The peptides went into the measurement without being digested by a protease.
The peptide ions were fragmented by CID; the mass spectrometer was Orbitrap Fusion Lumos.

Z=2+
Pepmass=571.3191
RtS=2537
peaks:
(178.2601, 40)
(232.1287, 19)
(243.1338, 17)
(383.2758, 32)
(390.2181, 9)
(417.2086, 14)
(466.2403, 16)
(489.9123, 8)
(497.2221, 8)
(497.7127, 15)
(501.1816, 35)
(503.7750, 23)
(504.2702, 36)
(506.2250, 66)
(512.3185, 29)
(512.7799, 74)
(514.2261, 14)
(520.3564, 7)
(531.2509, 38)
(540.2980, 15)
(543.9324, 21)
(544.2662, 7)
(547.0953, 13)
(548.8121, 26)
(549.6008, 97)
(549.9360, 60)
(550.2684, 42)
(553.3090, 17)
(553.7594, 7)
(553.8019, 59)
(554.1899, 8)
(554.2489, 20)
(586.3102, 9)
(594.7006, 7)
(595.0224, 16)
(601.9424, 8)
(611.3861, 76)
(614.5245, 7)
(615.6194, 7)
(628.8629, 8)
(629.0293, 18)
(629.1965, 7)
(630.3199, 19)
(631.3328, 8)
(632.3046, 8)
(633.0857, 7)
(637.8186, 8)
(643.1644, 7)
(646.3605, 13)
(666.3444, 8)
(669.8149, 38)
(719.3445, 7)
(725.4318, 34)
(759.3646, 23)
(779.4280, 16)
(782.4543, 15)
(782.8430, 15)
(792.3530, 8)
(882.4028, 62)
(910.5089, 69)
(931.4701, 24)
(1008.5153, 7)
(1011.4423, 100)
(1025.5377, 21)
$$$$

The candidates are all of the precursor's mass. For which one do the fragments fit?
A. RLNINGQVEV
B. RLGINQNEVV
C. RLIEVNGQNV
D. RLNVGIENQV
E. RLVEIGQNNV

Pick C, RLIEVNGQNV. b and y ions matched to peaks: 1 for A, 1 for B, 12 for C, 2 for D and 5 for E.

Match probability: 99%
Peak labels:
232.1287 y2
383.2758 b3
417.2086 y4
503.7750 b9-H2O 2+
504.2702 b9-NH3 2+
512.3185 b4
512.7799 b9 2+
514.2261 y5-NH3
531.2509 y5
611.3861 b5
630.3199 y6
725.4318 b6
759.3646 y7
782.4543 b7
910.5089 b8